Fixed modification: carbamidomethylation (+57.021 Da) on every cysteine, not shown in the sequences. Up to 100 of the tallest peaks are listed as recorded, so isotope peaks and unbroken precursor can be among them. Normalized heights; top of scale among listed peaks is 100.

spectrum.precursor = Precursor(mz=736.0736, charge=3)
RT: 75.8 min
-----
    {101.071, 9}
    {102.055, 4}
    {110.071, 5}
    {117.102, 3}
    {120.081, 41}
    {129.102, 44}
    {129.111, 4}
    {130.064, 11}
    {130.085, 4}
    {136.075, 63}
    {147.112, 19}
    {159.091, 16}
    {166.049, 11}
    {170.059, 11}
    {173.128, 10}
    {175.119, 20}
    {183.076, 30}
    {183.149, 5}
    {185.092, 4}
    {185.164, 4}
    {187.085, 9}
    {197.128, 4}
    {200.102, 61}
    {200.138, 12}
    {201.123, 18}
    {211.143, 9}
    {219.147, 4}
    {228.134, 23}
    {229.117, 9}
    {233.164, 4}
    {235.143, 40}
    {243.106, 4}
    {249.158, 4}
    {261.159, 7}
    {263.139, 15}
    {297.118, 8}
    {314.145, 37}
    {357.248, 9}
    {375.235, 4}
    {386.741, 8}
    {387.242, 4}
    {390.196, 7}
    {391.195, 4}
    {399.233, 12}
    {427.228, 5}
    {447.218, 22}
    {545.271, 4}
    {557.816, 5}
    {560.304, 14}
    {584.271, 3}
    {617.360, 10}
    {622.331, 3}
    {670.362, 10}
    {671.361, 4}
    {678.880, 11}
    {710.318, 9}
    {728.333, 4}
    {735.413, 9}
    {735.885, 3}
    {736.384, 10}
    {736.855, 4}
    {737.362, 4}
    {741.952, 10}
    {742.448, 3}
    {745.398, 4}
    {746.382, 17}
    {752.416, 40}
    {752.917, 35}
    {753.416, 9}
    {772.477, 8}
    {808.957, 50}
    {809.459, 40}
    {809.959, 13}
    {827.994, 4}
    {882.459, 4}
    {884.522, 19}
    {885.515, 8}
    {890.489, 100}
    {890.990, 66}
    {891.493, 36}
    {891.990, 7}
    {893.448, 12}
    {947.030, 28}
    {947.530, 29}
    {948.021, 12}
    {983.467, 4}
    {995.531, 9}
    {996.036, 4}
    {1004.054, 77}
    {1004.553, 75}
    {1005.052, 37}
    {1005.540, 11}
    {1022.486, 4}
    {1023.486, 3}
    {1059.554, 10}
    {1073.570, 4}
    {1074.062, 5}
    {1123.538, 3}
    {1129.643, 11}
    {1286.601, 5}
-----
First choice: AQNLYIFLENIDRLQSLR (confidence 0.99)
Formula: C99H160N28O29
Protein: Protein FAM186B (FAM186B, Q8IYM0)
Protein positions: 743-760
Order not shown by the fragments: A1-Q2, L8-E9, N10-D12, R13-Q15, S16-L17
Matched peaks: 101.071 immonium Q, 102.055 immonium E, 120.081 immonium F, 129.111 immonium R, 136.075 immonium Y, 173.128 SL-CO internal, 175.119 y1+, 183.076 b2-NH3+, 200.102 b2+, 200.138 NL-CO internal, 201.123 SL internal, 228.134 NL internal, 229.117 ID internal, 233.164 IF-CO internal, 243.106 QN internal, 261.159 IF internal, 297.118 b3-NH3+, 314.145 b3+, 375.235 y3+, 386.741 y6++, 387.242 y6++ isotope, 391.195 NLY internal, 399.233 a4+, 427.228 b4+, 557.816 y9++, 670.362 y11-NH3++, 678.880 y11++, 752.416 y12++, 752.917 y12++ isotope, 753.416 y12++ 2nd isotope, 772.477 y6+, 808.957 y13++, 809.459 y13++ isotope, 809.959 y13++ 2nd isotope, 890.489 y14++, 890.990 y14++ isotope, 891.493 y14++ 2nd isotope, 891.990 y14++ 3rd isotope, 947.030 y15++, 947.530 y15++ isotope, 995.531 y16-NH3++, 996.036 y16-NH3++ isotope, 1004.054 y16++, 1004.553 y16++ isotope, 1005.052 y16++ 2nd isotope
Probably co-isolated: YVLSPYKLNLVATPLFLKPGIPYPIK [z=4] - 147.112 y1+, 263.139 b2+, 357.248 y3+, 560.304 b5+, 617.360 y5+, 884.522 y8+

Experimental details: The sample under study is from Homo sapiens. Sample conditions: material: ejaculated spermatozoa. Digested with trypsin. Fragmentation: HCD.